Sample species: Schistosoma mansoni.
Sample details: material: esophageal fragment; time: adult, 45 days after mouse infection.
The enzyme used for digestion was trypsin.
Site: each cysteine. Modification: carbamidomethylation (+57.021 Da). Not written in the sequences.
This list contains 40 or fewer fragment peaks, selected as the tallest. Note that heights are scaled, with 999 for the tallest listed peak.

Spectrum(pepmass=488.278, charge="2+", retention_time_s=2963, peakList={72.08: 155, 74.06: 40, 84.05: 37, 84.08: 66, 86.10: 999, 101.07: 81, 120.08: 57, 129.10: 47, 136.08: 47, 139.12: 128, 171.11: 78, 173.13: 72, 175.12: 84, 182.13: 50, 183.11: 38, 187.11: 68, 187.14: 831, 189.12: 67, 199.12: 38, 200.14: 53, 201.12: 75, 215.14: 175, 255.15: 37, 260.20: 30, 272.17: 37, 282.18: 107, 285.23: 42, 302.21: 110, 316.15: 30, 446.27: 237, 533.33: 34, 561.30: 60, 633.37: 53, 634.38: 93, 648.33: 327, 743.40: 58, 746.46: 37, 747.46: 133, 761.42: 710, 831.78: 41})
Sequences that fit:
1. TILSDLASR - 99%
PTMs: none
Bond coverage: 5 of 8
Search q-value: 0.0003
Protein: Septin-7.2 (G4VAK1)
Protein positions: 249-257
Species: Schistosoma mansoni
Precursor neutral mass: 974.541 Da
Order not fixed by the main ion series: T1-I2, L6-S8
Identified fragments: y1 at 175.12, y4 at 446.27, y5 at 561.30, y6 at 648.33, y7 at 761.42, b2 at 215.14, y7-H2O at 743.40, a1 at 74.06, a2 at 187.14, LS-CO internal at 173.13, LS-H2O internal at 183.11, LS internal at 201.12, LSD internal at 316.15, imm. L/I at 86.10